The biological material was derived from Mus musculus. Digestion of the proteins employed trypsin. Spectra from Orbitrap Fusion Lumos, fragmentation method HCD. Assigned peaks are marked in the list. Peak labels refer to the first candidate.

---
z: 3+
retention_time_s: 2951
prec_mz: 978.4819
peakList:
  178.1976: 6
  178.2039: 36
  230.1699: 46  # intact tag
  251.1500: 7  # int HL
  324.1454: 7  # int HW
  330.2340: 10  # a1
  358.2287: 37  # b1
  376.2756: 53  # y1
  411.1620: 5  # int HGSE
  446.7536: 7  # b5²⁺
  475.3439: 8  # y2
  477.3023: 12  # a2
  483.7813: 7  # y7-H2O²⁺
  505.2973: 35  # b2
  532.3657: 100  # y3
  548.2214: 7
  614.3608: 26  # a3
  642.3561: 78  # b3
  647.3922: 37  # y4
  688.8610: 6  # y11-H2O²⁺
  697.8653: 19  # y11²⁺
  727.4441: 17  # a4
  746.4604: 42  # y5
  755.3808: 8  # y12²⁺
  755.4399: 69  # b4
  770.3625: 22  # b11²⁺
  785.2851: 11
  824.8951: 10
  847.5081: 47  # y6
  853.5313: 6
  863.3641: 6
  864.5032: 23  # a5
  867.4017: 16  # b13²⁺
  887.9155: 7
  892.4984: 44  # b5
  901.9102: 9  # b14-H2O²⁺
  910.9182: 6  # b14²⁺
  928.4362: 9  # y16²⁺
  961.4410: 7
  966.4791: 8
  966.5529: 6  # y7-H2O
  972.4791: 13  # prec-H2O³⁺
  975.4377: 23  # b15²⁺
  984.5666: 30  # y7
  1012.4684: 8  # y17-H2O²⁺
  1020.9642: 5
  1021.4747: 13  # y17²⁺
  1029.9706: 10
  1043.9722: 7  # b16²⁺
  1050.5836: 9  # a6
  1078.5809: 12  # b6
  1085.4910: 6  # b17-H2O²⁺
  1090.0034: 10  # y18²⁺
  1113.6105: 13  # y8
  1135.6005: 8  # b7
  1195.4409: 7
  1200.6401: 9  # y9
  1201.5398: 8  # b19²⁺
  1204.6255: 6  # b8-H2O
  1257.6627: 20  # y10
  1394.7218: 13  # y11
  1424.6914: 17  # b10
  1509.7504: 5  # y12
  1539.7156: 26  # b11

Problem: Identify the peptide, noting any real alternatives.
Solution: [TMT6plex]-QFHLHWGSSDDHGSEHTVDGVK[TMT6plex] (confidence 0.99)

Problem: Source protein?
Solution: Carbonic anhydrase 3 (Ca3, P16015), residues 92 to 113.

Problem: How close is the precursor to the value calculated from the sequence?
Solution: The calculated m/z is 978.4825, so the error is -0.7 ppm.

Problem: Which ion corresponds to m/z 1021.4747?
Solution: The identity of the m/z 1021.4747 peak is y17²⁺: the last 17 residues (WGSSDDHGSEHTVDGVK), charge 2+.

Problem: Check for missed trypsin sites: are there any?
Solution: There are none.